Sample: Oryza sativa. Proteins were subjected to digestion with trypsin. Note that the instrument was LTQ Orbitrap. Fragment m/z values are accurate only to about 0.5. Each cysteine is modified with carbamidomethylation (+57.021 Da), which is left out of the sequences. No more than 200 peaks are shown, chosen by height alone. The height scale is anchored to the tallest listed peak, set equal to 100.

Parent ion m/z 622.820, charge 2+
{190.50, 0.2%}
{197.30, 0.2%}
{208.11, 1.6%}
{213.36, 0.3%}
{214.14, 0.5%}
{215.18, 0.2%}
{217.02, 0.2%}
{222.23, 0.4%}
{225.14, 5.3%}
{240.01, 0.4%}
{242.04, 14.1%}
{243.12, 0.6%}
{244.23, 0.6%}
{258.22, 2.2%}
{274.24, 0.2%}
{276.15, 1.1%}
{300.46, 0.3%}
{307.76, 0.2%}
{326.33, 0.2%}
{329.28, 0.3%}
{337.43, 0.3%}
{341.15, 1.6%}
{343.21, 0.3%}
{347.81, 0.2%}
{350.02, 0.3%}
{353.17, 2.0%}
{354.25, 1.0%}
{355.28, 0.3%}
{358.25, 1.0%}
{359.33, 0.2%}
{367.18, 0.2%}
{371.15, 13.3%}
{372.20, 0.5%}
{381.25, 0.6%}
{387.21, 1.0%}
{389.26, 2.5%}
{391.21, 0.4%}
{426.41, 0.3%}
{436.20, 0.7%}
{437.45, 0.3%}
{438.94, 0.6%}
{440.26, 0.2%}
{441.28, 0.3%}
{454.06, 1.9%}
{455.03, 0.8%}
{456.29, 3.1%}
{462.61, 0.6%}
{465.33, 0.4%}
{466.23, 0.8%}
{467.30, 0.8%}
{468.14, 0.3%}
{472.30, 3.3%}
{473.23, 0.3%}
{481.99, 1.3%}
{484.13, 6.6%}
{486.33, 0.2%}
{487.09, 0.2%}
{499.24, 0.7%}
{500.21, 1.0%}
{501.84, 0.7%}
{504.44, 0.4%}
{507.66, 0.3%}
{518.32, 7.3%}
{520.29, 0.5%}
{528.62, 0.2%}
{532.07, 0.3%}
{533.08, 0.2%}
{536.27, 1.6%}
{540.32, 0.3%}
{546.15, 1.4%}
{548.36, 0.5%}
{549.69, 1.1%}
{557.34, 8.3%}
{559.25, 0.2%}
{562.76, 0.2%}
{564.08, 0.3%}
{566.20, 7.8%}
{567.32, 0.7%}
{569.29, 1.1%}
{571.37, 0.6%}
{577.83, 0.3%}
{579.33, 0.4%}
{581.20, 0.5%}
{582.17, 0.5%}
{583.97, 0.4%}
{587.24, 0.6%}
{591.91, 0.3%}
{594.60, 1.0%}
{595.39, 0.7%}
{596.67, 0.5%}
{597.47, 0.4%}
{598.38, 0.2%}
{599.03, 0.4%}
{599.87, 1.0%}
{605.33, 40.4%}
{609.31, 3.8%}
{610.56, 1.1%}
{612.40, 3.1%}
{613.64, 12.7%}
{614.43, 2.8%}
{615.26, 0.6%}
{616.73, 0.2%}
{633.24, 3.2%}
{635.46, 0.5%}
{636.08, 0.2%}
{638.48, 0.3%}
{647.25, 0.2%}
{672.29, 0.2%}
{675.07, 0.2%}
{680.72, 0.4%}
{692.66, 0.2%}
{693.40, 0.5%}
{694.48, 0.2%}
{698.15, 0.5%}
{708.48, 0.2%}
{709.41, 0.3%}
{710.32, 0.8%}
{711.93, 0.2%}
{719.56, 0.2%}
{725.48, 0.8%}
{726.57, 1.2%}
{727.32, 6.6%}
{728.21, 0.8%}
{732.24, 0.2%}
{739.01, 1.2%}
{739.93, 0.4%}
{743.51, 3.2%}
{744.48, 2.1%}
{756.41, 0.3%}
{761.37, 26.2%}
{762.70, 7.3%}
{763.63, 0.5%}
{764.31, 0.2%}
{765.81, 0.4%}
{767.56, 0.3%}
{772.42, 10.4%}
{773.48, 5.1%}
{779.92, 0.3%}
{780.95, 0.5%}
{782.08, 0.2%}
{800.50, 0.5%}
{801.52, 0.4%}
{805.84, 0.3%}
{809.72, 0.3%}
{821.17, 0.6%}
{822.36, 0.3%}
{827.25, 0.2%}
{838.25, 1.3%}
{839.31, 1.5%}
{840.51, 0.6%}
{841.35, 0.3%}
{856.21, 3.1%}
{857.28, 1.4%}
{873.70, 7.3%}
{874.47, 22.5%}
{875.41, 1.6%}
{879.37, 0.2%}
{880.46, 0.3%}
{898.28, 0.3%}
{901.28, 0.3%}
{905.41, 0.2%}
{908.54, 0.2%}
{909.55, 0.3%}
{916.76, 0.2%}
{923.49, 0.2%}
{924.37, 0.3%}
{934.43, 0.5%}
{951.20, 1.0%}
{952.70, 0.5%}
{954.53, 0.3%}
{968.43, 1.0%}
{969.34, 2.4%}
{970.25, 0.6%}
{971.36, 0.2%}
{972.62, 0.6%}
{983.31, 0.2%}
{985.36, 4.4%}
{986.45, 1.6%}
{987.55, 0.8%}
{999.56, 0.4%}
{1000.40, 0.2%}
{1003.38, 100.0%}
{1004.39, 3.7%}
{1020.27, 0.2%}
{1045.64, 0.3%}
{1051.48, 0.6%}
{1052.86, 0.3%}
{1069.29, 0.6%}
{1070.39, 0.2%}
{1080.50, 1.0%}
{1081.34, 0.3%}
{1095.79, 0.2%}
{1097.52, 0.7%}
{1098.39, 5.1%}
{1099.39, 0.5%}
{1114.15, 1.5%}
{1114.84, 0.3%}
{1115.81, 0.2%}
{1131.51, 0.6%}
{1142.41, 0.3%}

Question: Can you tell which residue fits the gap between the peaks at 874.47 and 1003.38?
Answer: Here the gap is 128.91, a match for glutamate (E) with its residue mass of 129.04.

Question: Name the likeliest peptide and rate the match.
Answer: LQEIQDELEK
Match confidence: 0.98

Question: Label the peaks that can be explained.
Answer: [(225.14, "b2-NH3"), (242.04, "b2"), (258.22, "y2-H2O"), (371.15, "b3"), (372.20, "b3 M+1"), (389.26, "y3"), (456.29, "a4"), (484.13, "b4"), (518.32, "y4"), (557.34, "y9-H2O²⁺"), (566.20, "y9²⁺"), (612.40, "b5"), (613.64, "parent-H2O²⁺"), (633.24, "y5"), (727.32, "b6"), (728.21, "b6 M+1"), (761.37, "y6"), (874.47, "y7"), (875.41, "y7 M+1"), (969.34, "b8"), (970.25, "b8 M+1"), (985.36, "y8-H2O"), (986.45, "y8-H2O M+1"), (1003.38, "y8"), (1004.39, "y8 M+1"), (1098.39, "b9"), (1099.39, "b9 M+1")]

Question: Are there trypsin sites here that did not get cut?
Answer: It has none.